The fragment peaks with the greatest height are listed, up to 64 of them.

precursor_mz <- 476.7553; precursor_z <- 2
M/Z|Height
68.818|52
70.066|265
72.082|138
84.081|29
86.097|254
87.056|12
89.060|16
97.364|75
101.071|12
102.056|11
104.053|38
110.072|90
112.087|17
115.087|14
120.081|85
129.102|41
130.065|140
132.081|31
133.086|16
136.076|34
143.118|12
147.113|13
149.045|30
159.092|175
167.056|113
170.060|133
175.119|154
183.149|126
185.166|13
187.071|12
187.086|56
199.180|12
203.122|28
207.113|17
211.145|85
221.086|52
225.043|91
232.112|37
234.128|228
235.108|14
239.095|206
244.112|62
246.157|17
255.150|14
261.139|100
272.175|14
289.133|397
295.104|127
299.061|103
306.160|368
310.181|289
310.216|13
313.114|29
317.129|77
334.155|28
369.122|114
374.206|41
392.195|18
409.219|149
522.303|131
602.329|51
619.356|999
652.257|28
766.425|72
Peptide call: WFPLYAR
Conf.: secure
Mods: none | Mass error: -0.7 ppm | Protein match: Tetratricopeptide TPR_2 repeat protein (Pden_0424, A1AZ44) | Protein's organism: Paracoccus denitrificans | Precursor neutral mass: 951.496 Da | Order not fixed by the main ion series: none
Fragment assignments:
mz,ion
70.066,Imm-P
86.097,Imm-L/I
112.087,Imm-R-NH3
120.081,Imm-F
136.076,Imm-Y
159.092,Imm-W
175.119,y1
183.149,internal-PL-CO
207.113,internal-YA-CO
211.145,internal-PL
235.108,internal-YA
246.157,y2
306.160,a2
310.181,y5++
334.155,b2
374.206,internal-PLY
392.195,y3-NH3
409.219,y3
522.303,y4
602.329,y5-NH3
619.356,y5
766.425,y6

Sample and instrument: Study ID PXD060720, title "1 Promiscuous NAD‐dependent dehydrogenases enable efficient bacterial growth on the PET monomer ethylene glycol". Biological source: Paracoccus denitrificans SD1. Conditions of this sample: material: cells. Enzyme: trypsin. Recorded with HCD fragmentation (instrument: Orbitrap Exploris 480).